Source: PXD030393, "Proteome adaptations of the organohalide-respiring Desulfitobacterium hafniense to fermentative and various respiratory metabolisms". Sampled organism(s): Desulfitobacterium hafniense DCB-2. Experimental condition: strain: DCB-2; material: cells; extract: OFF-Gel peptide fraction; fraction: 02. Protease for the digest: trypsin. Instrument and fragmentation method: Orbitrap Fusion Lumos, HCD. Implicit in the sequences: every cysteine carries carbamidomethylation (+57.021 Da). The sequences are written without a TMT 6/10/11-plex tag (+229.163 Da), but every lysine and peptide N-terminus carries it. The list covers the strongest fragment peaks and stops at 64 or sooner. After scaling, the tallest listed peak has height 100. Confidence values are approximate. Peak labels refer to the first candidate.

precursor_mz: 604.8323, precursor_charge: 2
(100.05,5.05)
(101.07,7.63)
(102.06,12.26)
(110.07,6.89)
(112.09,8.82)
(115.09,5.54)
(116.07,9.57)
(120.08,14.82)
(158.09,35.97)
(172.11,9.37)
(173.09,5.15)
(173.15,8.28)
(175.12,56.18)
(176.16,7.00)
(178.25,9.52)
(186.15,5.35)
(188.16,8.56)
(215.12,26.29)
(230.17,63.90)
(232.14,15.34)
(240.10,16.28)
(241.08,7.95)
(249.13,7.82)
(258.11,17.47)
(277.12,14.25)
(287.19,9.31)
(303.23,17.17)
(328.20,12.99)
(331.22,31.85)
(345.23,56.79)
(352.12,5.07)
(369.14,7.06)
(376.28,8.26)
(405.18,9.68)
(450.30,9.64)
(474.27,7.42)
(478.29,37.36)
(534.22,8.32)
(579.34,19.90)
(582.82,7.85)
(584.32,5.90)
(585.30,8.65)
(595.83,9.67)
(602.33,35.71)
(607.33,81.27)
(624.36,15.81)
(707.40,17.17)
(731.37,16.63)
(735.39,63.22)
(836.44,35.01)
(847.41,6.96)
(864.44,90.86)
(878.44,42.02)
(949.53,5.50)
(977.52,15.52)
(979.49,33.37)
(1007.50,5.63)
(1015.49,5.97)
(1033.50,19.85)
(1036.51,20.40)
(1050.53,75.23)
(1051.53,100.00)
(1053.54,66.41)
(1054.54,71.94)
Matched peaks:
ion	m/z
y1 +R	175.12
y2 +G	232.14
y3 +L	345.23
y4 +E	474.27
y5 +Q	602.33
y6 +E	731.37
y7 +F	878.44
b1 +T	331.22
b2 +F	478.29
b3 +E	607.33
b4 +Q	735.39
b5 +E	864.44
b6 +L	977.52
y1-NH3	158.09
y2-NH3	215.12
y3-NH3	328.20
y5-H2O	584.32
y5-NH3	585.30
b5-NH3	847.41
a1	303.23
a2	450.30
a3	579.34
a4	707.40
a5	836.44
a6	949.53
parent-H2O++	595.83
internal EQ-H2O	240.10
internal FE-CO	249.13
internal EQ	258.11
internal FE	277.12
internal FEQ	405.18
internal FEQE	534.22
immonium Q	101.07
immonium E	102.06
immonium R-NH3	112.09
immonium F	120.08
tag ion	230.17
Sequences that fit:
#1 TFEQELGR: firm, 99%
Formula: C50[13C]4H86N13[15N]O17
Monoisotopic mass: 1207.6400 Da
Error: +8.3 ppm
From protein: Primosome, DnaD subunit (Dhaf_2786, B8FX91)
Residues: 153-160
Organism: Desulfitobacterium hafniense
Precursor neutral mass: 1207.650 Da